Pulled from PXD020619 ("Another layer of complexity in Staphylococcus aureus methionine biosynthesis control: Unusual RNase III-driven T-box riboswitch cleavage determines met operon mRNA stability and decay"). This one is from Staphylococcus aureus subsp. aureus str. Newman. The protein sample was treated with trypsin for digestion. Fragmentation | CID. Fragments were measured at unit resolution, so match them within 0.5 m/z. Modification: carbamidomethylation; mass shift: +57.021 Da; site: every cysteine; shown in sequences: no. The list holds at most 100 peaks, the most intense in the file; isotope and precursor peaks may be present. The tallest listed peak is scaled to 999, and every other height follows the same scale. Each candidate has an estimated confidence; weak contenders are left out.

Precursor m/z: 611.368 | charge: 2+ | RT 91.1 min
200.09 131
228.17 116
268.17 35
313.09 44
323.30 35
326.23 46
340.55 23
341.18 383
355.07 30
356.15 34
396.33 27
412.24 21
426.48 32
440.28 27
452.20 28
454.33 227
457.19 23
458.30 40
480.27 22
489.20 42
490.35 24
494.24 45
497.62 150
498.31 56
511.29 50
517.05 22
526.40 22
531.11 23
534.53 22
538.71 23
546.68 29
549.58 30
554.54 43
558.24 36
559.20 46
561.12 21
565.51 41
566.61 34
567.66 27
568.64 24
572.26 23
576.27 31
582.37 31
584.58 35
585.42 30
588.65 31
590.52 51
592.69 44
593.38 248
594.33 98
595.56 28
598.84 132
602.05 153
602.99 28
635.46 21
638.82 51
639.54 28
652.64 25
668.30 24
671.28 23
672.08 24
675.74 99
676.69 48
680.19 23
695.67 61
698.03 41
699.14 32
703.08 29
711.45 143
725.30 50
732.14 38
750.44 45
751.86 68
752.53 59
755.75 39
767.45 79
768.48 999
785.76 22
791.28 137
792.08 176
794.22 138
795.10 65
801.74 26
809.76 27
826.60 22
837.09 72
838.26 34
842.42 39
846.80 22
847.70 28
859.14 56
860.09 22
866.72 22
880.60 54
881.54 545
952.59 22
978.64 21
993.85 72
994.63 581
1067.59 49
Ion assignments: 768.48 y7, 994.63 y9, 881.54 y8, 341.18 b3, 593.38 b6-NH3, 454.33 b4, 711.45 y6, 200.09 a2, 228.17 b2, 511.29 b5, 1067.59 b10, 750.44 y7-H2O, 268.17 y2, 323.30 b3-H2O, 396.33 y3, 480.27 y4-NH3
Best match: NILLGVDTQLK(+8.01) (prob. 99%)
Calculated mass: 1220.7220 Da | Source protein: Universal stress protein family protein (NWMN_1600, A0A0H3K8R0) | Protein positions: 4-14 | Organism: Staphylococcus aureus | Measured neutral mass: 1220.721 Da